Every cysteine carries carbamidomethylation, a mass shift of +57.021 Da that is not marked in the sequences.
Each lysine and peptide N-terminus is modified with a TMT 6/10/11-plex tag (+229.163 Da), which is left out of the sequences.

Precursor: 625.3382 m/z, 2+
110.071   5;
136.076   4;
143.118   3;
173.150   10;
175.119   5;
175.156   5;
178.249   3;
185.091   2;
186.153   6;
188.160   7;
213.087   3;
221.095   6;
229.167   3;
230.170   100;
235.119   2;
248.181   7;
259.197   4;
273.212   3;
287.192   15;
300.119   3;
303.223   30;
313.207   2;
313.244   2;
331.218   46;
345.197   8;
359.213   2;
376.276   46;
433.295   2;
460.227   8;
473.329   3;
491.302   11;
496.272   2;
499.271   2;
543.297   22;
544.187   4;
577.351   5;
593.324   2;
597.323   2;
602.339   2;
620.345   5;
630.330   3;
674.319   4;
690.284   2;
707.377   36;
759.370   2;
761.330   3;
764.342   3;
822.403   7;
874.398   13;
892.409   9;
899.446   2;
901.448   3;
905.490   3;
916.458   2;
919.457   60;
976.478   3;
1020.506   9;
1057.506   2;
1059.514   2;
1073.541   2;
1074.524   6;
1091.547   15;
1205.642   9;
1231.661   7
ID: TPDSEDK - 99%
PTMs: only the fixed ones | Formula: C47[13C]8H90N10[15N]2O20 | Theoretical neutral mass: 1248.6603 Da | Precursor error: +1.2 ppm | Cleavages seen: 6 of 6 | Organism: Homo sapiens | Neutral mass: 1248.662 Da | Order not fixed by the main ion series: none
Explained peaks:
- y1, 376.276
- y2, 491.302
- y3, 620.345
- y4, 707.377
- y5, 822.403
- y6, 919.457
- y6++, 460.227
- b1, 331.218
- b3, 543.297
- b4, 630.330
- b5, 759.370
- b6, 874.398
- y3-H2O, 602.339
- y6-H2O, 901.448
- a1, 303.223
- int(PD-CO), 185.091
- int(PD), 213.087
- int(PDS), 300.119
- int(PDSED), 544.187
- intact tag, 230.170

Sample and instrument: This sample is of Homo sapiens origin. Secretomes dried, processed by SP3, digested with trypsin/LysC, TMT-labelled, pooled, high-pH reversed-phase fractionated into 8 fractions; nanoLC C18 50 cm, DDA on Q Exactive Plus or Orbitrap Fusion Lumos. Conditions of this sample: material: secretome (cell culture supernatant). Digestion enzyme: trypsin.